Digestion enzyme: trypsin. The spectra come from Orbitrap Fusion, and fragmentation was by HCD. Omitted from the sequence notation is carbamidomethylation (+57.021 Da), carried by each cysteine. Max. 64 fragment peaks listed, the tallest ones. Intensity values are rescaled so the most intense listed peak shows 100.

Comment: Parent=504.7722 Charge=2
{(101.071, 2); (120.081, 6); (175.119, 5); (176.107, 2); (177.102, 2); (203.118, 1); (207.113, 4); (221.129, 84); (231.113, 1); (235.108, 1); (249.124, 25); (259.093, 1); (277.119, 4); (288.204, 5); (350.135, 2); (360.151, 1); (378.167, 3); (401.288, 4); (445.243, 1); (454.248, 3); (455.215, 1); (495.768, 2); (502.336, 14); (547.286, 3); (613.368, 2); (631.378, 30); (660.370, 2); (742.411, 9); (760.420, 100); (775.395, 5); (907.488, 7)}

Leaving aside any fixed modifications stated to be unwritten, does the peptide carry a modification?
Modifications to report: none.

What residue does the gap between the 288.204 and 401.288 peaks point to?
The interval measures 113.084 and matches leucine or isoleucine (L/I), residue mass 113.084.

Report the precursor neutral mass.
M = (m/z − 1.00728) × 2 = 1007.530 Da.

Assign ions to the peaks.
120.081: immonium F
175.119: y1
221.129: a2
231.113: b2-H2O
249.124: b2
259.093: EE internal
277.119: FE internal
288.204: y2
378.167: b3
401.288: y3
445.243: y7-H2O++
454.248: y7++
495.768: p-H2O++
502.336: y4
613.368: y5-H2O
631.378: y5
742.411: y6-H2O
760.420: y6
907.488: y7

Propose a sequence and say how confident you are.
TFEETILR, 99%

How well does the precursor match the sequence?
theoretical_mz=504.7717; error=+1.1 ppm.

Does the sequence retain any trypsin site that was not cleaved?
None.

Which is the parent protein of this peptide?
Acetoin:2,6-dichlorophenolindophenol oxidoreductase subunit alpha (acoA1, A0A0D8FWC0), residues 18 to 25.